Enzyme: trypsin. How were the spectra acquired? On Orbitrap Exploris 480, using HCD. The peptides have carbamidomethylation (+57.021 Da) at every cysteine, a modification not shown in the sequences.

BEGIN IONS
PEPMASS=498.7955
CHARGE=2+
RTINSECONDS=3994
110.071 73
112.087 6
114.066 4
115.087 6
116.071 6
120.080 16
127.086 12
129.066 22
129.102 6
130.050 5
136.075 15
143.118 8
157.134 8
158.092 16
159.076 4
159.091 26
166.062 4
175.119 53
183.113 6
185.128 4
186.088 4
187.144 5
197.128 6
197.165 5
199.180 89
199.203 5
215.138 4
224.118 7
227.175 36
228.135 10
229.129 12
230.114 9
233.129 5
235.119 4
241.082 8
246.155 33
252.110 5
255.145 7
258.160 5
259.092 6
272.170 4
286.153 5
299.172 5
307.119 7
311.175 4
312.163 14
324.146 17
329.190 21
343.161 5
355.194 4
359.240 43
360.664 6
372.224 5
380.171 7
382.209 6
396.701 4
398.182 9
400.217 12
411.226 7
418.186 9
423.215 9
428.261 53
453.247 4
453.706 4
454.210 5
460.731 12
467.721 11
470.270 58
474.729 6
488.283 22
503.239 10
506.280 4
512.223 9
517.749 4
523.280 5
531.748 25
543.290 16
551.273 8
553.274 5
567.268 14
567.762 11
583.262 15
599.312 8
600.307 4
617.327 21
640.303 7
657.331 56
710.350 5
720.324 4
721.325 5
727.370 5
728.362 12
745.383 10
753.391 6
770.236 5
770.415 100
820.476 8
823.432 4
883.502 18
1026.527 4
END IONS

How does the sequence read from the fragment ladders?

The neutral mass is 995.576 Da for the 2+ precursor at m/z 498.7955.

y series, C-terminal residue first, counted from water plus a proton (19.018):
y1 175.119: +156.101 = R
y2 272.170: +97.051 = P
y3 329.190: +57.020 = G
y4 428.261: +99.071 = V
y5 543.290: +115.029 = D
y6 657.331: +114.041 = N
y7 770.415: +113.084 = L/I
y8 883.502: +113.087 = L/I
The gap from the last y ion to the whole peptide (MH+) is 113.08, which corresponds to L/I

Peptide: LLLNDVGPR | calculated mass: 995.576 Da. Note that the steps do not separate L from I.

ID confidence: 99%
Annotation:
y1 175.12
y2 272.17
y3 329.19
y4 428.26
y5 543.29
y6 657.33
y7 770.42
y8 883.50
b2 227.18
y1-NH3 158.09
y2-NH3 255.15
y3-NH3 312.16
y6-NH3 640.30
y7-NH3 753.39
a2 199.18
internal LND 343.16
imm R-NH3 112.09
Likely interfering peptide: GAVWHPYHNALQEELAR/4 at m/z 498.50, with b2 129.07, b3 228.14, y2 246.16, y3 359.24, y4 488.28, b5 551.27, y5 617.33, y6 745.38